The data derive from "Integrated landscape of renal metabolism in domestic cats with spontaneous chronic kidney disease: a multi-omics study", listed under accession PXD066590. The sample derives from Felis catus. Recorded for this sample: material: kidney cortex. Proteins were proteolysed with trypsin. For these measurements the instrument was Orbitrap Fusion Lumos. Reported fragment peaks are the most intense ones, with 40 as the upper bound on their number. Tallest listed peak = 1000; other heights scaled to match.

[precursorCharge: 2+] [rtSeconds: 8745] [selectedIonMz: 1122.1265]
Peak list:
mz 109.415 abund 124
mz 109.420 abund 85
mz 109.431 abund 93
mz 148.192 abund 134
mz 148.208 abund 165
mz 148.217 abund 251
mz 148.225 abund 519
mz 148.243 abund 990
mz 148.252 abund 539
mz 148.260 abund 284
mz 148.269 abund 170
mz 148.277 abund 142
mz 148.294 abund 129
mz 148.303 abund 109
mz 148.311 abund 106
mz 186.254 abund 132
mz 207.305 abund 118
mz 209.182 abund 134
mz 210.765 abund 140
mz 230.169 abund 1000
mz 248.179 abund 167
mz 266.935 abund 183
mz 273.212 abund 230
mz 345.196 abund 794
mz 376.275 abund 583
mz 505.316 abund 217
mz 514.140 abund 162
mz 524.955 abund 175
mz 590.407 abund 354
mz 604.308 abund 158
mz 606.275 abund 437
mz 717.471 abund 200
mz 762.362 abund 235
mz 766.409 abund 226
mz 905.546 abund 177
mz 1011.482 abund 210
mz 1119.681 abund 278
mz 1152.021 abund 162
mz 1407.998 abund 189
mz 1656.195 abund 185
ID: [TMT6plex]-N[Deamidated]GGLGHMNITLLSDLTK[TMT6plex]
Match confidence: probable, 85%
Modified residues: a TMT 6/10/11-plex tag on the N-terminus, deamidation on N1 and a TMT 6/10/11-plex tag on K17
Calculated monoisotopic mass: 2242.2397 Da
Error: -0.6 ppm
Share of listed intensity explained: 35%
Cleavages seen: 7 of 16
Source protein: Thioredoxin-dependent peroxide reductase, mitochondrial (PRDX3, A0ABI7WRS3)
Location: 151-167
Protein's organism: Felis catus
Order not shown by the fragments: G2-H6, M7-N8, T10-L11, L12-D14, L15-T16
Assigned peaks:
  230.169 tag ion
  345.196 b_1
  376.275 y_1
  590.407 y_3
  604.308 b_10-H2O++
  766.409 b_6
  905.546 y_6
  1011.482 b_8
  1119.681 y_8